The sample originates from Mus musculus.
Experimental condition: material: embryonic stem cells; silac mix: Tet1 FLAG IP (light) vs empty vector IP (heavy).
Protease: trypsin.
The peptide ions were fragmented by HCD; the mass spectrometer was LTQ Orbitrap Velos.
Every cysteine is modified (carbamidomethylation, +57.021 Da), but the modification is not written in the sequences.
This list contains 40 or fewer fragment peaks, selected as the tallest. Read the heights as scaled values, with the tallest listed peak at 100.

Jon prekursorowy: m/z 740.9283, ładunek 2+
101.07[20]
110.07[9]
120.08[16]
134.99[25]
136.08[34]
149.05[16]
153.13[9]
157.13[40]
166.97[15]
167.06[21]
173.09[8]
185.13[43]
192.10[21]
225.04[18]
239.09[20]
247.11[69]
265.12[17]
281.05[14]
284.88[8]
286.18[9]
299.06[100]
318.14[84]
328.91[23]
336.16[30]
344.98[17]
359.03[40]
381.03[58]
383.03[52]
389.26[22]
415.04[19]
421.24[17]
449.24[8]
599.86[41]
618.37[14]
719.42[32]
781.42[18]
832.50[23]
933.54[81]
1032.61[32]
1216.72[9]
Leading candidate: YTALVTLTTQHVK(+6)
Confidence: 99%
Monoisotopic mass: 1479.8393 Da
Precursor mass error: +1.9 ppm
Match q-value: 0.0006
Species: Mus musculus
Assignments:
b3-H2O+ 318.14
y8+ 933.54
b2-H2O+ 247.11
int. AL 185.13
int. AL-CO 157.13
imm Y 136.08
y6+ 719.42
y9+ 1032.61
b3+ 336.16
y7+ 832.50
y3+ 389.26
imm Q 101.07
b2+ 265.12
a4+ 421.24
y5+ 618.37
y1+ 153.13
imm H 110.07
int. TAL 286.18
b4+ 449.24
int. TA 173.09